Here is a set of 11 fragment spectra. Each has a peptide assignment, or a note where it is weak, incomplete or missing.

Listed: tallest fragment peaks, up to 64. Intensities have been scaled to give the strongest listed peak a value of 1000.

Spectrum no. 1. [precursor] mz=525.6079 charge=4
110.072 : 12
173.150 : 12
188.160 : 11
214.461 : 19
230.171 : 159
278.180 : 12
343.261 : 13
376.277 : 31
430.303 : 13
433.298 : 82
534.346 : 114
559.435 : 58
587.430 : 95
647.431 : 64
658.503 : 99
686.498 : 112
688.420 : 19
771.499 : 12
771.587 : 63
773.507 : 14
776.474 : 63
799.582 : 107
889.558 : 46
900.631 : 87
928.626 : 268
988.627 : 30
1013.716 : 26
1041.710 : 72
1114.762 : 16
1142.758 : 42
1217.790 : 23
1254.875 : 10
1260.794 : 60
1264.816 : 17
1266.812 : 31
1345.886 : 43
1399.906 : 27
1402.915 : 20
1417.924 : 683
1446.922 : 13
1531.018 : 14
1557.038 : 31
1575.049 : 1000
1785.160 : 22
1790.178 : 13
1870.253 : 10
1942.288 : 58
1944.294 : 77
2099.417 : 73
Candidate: (+229.16)-IARGQILK(+229.16)ILTGK(+229.16) at M+1 (90%)
Formula: C88[13C]12H179N22[15N]3O22
Theoretical neutral mass: 2097.3970 Da
Order taken from the database: I1-I9
Peak annotations:
intact tag	230.171
y(3)+	534.346
y(2)+	433.298
y(4)+	647.431
y(1)+	376.277

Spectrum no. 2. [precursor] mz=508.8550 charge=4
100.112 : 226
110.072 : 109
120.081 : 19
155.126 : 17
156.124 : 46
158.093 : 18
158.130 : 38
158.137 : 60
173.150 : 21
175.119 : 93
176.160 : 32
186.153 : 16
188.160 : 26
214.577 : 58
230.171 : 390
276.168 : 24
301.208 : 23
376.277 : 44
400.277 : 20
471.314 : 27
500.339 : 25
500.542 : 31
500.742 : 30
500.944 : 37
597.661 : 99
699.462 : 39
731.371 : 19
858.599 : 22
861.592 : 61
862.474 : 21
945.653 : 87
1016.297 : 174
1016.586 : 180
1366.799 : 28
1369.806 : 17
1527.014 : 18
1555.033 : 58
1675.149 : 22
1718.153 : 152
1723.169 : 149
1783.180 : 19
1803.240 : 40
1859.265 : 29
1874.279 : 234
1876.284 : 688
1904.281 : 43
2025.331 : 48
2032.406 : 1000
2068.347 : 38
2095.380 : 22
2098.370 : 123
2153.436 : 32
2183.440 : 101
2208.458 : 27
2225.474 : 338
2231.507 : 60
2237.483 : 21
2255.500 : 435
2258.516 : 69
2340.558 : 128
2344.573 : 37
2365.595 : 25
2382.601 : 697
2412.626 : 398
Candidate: unidentified

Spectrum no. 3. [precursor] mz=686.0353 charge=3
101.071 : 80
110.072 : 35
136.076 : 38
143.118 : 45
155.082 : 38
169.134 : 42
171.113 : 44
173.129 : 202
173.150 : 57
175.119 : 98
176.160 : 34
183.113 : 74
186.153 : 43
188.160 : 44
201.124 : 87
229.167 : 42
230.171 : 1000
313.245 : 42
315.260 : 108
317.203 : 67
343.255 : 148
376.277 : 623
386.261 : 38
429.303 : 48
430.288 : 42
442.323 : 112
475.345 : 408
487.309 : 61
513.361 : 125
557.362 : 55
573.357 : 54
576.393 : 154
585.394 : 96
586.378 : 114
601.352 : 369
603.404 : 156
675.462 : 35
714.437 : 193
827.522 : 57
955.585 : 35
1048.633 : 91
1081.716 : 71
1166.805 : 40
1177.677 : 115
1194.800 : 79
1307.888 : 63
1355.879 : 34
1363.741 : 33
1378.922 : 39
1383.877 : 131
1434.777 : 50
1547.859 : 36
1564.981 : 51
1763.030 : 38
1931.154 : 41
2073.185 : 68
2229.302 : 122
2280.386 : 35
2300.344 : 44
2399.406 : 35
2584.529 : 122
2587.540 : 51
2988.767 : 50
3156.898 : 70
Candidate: unassigned

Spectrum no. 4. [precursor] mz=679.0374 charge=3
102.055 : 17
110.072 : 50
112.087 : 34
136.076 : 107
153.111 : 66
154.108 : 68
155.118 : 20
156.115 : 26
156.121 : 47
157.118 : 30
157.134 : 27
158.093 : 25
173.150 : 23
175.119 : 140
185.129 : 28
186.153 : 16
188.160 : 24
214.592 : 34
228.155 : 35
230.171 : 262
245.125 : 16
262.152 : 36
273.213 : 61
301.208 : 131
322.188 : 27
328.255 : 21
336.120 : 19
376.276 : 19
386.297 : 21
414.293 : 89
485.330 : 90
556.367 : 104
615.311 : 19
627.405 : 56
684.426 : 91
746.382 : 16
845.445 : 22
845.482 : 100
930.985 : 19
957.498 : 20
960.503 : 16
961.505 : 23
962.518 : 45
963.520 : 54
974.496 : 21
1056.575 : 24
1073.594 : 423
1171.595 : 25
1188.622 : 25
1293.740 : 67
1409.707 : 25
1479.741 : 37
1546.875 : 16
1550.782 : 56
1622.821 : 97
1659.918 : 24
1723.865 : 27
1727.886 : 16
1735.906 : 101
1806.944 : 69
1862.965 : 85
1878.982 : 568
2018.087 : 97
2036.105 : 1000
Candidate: unknown

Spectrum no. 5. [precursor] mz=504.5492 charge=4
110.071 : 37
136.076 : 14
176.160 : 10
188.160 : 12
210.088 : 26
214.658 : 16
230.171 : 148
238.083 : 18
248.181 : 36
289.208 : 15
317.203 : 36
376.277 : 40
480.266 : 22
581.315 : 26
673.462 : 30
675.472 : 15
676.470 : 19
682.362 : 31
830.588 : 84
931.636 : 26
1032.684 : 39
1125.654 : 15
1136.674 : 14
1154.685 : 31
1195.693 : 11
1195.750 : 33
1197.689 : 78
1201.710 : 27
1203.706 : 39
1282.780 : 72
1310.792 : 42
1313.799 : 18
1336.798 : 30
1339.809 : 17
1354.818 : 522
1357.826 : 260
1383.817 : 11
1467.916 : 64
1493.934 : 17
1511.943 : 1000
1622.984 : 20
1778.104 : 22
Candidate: unidentified

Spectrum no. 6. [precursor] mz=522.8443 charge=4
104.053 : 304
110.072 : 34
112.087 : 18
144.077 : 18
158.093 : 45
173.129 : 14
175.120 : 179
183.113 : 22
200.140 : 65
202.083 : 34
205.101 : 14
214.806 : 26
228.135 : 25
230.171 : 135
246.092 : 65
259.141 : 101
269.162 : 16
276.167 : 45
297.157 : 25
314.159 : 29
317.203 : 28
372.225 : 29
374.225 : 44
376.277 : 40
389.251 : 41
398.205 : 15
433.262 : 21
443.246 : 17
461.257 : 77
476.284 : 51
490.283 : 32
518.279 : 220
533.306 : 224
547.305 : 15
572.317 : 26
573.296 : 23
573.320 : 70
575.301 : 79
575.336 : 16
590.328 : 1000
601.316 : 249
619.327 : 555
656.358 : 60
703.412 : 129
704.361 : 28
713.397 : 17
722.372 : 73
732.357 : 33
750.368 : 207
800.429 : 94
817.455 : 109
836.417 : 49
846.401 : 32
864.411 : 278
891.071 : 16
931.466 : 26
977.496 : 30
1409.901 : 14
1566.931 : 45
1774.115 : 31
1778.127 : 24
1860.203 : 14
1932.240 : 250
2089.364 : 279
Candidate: (+229.16)-EIAEVNK(+229.16)K(+229.16)LK(+229.16) (30%); or anything else (70%)
Peak annotations:
intact tag	230.171
y(1)+	376.277

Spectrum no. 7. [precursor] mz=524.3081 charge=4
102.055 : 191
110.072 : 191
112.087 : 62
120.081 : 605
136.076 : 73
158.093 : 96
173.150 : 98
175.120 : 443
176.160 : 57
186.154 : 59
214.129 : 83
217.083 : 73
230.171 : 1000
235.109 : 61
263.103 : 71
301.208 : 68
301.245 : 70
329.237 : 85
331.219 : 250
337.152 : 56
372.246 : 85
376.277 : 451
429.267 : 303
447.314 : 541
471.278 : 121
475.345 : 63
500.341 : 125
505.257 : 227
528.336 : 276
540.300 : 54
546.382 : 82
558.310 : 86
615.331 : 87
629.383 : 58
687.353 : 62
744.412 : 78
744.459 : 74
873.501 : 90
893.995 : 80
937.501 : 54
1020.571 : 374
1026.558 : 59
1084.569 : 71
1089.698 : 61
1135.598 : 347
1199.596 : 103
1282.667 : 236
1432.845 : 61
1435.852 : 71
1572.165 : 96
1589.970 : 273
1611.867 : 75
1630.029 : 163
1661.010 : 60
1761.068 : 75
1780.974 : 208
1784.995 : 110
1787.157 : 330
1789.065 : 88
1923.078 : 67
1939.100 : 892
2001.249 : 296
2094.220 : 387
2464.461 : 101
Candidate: (+229.16)-VVSK(+229.16)MNK(+229.16)DAQMR (50%); or anything else (50%)
Peak annotations:
intact tag	230.171
y(1)+	175.120
parent+	2094.220
b(8)+	1589.970
y(4)+	505.257
y(1)-NH3+	158.093
b(10)+	1789.065
b(1)+	329.237
a(10)+	1761.068
a(1)+	301.245
imm. R-NH3	112.087
b(9)+	1661.010

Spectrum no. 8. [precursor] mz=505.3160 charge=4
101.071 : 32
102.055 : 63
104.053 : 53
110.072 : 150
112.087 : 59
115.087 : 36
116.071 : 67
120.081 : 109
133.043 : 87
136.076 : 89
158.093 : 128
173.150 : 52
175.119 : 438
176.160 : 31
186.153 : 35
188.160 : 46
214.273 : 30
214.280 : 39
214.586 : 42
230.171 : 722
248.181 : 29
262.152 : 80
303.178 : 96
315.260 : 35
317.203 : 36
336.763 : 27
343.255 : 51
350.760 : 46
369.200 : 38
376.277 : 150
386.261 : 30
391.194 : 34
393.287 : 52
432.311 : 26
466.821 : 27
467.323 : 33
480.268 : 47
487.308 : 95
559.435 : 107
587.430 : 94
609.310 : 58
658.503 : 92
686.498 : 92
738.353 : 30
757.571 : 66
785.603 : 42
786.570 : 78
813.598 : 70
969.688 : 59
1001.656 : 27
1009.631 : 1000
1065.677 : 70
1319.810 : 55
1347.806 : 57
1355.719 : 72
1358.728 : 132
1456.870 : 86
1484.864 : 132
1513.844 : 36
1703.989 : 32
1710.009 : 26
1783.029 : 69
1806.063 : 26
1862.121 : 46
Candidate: (+229.16)-LK(+229.16)LVGMEK(+229.16)EQR (80%); or anything else (20%)
Peak annotations:
parent++	1009.631
intact tag	230.171
y(1)+	175.119
y(1)-NH3+	158.093
y(2)+	303.178
b(3)+	813.598
imm. E	102.055
imm. R-NH3	112.087
b(5)+	969.688
imm. M	104.053
b(1)+	343.255
b(2)++	350.760
a(3)+	785.603
a(1)+	315.260
imm. Q	101.071

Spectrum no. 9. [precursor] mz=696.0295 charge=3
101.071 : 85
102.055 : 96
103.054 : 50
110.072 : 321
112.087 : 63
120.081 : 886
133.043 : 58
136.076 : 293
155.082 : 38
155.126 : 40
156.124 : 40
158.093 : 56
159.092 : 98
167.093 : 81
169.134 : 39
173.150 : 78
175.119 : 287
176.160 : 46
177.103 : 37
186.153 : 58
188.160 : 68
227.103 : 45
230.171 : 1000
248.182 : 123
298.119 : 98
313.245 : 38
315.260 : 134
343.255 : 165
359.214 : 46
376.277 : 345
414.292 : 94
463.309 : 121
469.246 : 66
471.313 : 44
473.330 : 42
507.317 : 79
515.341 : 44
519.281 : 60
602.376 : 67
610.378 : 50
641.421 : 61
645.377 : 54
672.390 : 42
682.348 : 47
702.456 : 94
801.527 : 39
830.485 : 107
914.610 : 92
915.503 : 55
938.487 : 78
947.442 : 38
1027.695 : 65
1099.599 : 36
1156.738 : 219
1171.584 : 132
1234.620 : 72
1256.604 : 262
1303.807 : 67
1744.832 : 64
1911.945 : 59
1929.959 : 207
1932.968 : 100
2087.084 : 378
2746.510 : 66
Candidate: unassigned

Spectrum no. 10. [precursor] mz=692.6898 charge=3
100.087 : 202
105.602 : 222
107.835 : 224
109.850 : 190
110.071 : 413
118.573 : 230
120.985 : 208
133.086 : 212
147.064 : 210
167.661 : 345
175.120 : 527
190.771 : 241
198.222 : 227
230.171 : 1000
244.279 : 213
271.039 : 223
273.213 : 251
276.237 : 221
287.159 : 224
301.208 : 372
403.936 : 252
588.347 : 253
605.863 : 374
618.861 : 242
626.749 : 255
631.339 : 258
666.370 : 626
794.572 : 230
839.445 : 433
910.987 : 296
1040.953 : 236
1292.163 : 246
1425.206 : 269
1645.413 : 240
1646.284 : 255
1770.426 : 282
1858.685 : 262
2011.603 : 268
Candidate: unassigned

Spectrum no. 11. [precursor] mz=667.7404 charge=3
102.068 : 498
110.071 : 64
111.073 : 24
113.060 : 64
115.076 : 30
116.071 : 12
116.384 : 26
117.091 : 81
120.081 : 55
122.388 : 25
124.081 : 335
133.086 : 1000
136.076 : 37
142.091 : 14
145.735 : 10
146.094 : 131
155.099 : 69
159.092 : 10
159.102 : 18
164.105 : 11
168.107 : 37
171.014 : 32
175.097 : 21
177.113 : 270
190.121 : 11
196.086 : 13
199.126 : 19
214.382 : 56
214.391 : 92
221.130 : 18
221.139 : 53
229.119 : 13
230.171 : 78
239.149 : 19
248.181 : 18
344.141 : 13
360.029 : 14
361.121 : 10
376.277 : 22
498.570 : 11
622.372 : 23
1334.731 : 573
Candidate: not identified

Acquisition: Sample origin: Homo sapiens. Proteins were subjected to digestion with trypsin. What were the spectra measured on? Q Exactive HF-X. Multiply charged fragments may be listed at their singly charged m/z, since the data were charge-deconvoluted.